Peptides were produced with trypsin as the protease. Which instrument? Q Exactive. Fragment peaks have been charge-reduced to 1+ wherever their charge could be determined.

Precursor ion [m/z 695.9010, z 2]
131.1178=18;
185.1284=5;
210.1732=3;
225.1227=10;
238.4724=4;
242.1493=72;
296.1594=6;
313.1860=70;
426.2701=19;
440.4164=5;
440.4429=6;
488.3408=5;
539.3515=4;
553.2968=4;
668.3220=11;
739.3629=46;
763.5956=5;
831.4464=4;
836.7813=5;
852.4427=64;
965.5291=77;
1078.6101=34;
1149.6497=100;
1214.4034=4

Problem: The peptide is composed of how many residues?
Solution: Residue count: 13.

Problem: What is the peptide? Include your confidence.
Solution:
* LQAILLADSFATK, 99%

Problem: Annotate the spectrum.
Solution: {"553.2968": "y5", "668.3220": "y6", "739.3629": "y7", "852.4427": "y8", "965.5291": "y9", "1078.6101": "y10", "1149.6497": "y11", "242.1493": "b2", "313.1860": "b3", "426.2701": "b4", "539.3515": "b5", "225.1227": "b2-NH3", "296.1594": "b3-NH3", "185.1284": "int AI"}